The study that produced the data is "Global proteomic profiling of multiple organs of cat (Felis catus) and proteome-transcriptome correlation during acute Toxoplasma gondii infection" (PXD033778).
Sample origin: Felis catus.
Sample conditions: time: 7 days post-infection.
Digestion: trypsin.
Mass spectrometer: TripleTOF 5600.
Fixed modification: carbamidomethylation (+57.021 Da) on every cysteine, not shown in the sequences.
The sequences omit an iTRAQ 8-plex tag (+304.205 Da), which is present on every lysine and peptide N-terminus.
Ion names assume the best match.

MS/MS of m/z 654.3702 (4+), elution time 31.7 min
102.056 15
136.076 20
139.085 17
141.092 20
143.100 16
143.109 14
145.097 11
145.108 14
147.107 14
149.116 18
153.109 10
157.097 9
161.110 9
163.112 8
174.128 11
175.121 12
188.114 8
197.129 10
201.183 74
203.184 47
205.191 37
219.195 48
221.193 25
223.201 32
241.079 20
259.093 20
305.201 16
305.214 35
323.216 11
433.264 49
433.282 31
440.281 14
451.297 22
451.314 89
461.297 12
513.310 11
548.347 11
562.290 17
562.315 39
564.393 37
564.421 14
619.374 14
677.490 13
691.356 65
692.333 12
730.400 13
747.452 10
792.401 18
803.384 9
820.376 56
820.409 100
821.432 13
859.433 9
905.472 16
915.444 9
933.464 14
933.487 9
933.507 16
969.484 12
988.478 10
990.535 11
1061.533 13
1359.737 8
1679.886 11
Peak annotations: 451.314 [y1+] | 564.393 [y2+] | 677.490 [y3+] | 433.264 [b1+] | 562.315 [b2+] | 691.356 [b3+] | 820.409 [b4+] | 933.487 [b5+] | 1061.533 [b6+] | 1679.886 [b9+] | 969.484 [b11++] | 803.384 [b4-NH3+] | 792.401 [a4+] | 102.056 [imm(E)]
Candidates:
- QEEELQAKDEELLK	0.99
Modified residues: only the fixed ones | Molecular formula: C93[13C]21H192N27[15N]3O38 | Calculated mass: 2613.4629 Da | Explained intensity: 34% | Backbone bonds with an ion: 10 of 13 | Protein: Myosin heavy chain 10 (MYH10, A0ABI7Z1Y0) | Residues: 871-884 | Residues the ladder does not order: A7-D9